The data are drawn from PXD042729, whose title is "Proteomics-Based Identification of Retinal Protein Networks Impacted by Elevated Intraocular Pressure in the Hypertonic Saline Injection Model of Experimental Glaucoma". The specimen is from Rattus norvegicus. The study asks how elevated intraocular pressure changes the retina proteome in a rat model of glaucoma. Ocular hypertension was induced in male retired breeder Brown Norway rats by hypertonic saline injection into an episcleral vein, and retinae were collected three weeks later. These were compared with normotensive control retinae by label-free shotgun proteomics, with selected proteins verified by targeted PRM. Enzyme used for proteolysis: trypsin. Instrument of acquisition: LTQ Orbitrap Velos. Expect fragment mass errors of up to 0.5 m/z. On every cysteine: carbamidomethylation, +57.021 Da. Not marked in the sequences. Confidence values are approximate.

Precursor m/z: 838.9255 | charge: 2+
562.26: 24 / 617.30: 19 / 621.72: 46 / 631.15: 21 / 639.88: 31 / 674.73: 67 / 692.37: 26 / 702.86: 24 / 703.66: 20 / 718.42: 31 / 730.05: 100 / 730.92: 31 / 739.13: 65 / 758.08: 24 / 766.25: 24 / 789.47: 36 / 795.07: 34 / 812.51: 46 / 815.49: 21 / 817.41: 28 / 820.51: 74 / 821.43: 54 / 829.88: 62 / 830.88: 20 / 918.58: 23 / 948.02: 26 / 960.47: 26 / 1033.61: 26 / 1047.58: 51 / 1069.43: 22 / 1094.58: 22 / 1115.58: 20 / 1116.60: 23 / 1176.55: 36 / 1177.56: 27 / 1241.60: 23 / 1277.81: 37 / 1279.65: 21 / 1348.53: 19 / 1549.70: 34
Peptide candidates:
1) SLQATESELRASQEK (confidence 0.99)
Elemental formula: C68H117N21O28 | Calculated mass: 1675.8377 Da | Matched intensity: 34% | Cleavages seen: 8 of 14 | Organism: Rattus norvegicus | Neutral mass: 1675.836 Da | Order taken from the database: S1-L2, E8-L9, A11-K15
Peak annotations: 562.26 -> y5 | 718.42 -> y6 | 960.47 -> y8 | 1047.58 -> y9 | 1176.55 -> y10 | 1277.81 -> y11 | 1348.53 -> y12 | 674.73 -> y12++ | 739.13 -> y13++ | 1115.58 -> b10 | 829.88 -> prec-H2O++ | 1177.56 -> y10 iso1